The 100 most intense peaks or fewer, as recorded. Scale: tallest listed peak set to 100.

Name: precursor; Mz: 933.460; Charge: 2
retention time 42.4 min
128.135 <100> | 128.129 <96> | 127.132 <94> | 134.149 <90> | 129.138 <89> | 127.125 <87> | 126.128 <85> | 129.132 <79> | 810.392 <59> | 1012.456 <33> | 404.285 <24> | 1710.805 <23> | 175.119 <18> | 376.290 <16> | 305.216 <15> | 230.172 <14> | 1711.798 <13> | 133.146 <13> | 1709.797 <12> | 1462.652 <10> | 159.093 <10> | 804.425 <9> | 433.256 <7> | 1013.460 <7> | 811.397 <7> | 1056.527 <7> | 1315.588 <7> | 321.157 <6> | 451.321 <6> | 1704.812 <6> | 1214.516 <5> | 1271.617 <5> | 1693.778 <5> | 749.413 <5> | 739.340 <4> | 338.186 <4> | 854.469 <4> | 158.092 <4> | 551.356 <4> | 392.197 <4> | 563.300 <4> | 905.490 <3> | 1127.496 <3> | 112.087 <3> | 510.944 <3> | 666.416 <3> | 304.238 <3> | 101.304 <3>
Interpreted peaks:
112.087 imm. R-NH3
126.128 tag reporter
127.125 tag reporter
127.132 tag reporter
128.129 tag reporter
128.135 tag reporter
129.132 tag reporter
129.138 tag reporter
133.146 tag reporter
134.149 tag reporter
158.092 y1-NH3
159.093 imm. W
175.119 y1
305.216 whole tag
321.157 y2-NH3
338.186 y2
376.290 a1
392.197 y3-NH3
404.285 b1
551.356 b2
810.392 y7
811.397 y7 iso1
854.469 b5
1012.456 y9
1013.460 y9 iso1
1056.527 b7
1127.496 y10
1214.516 y11
1271.617 b10
1315.588 y12
1462.652 y13
Interpretation: [+304.2071]-VFTSDSDASGWAYR
Conf.: confident, 99%
PTMs: a TMTpro tag on the N-terminus
Chemical formula: C77[13C]7H121N19[15N]2O27
Matched intensity: 89%
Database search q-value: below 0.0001
Source protein: Zinc finger CCCH type containing 7B (Zc3h7b, F8VPP8)
Position in protein: 871-884
Measured neutral mass: 1864.905 Da
Order taken from the database: S6-D7, A8-G10, W11-A12

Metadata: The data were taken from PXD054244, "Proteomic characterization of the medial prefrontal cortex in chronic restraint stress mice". The analysed material came from Mus musculus. Sample details: material: medial prefrontal cortex. Enzyme: trypsin. Measurements were performed with Orbitrap Fusion Lumos as the instrument.